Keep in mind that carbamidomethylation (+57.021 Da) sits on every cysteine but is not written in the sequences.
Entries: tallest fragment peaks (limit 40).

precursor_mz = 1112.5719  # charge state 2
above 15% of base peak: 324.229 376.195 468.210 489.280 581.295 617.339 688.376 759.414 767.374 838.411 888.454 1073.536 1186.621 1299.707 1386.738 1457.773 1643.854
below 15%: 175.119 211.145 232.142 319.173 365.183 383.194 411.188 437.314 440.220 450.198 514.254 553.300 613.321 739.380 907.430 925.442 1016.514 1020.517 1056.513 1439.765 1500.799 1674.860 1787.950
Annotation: 175.119 y1, 232.142 y2, 319.173 y3, 376.195 y4, 383.194 a4, 411.188 b4, 450.198 b5-H2O, 468.210 b5, 489.280 y5, 553.300 a6, 581.295 b6, 617.339 y6, 688.376 y7, 739.380 a7, 759.414 y8, 767.374 b7, 838.411 b8, 888.454 y9, 907.430 b9-H2O, 925.442 b9, 1016.514 y10, 1020.517 b10-H2O, 1056.513 y11-NH3, 1073.536 y11, 1186.621 y12, 1299.707 y13, 1386.738 y14, 1439.765 y15-H2O, 1457.773 y15, 1643.854 y16
Putative peptide: [-17.0265]-QGELGLWASLLGQEAAQIGSGR
Estimated confidence: 99%
Modified residues: cyclisation to pyroglutamate on the N-terminus | Error: +0.4 ppm | Intensity explained: 90% | Backbone bonds with an ion: 18 of 21 | Protein: 3-methyl-2-oxobutanoate dehydrogenase subunit alpha (bkdA2, A0ABY3Z2U2) | Protein positions: 92-113 | Order taken from the database: Q1-L4

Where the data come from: Taxon: Streptomyces rimosus subsp. rimosus. Sample details: material: cells. The digestion used trypsin. Run on Q Exactive HF. These are deconvoluted peaks, so an ion of higher charge, the precursor included, can appear at its 1+ m/z.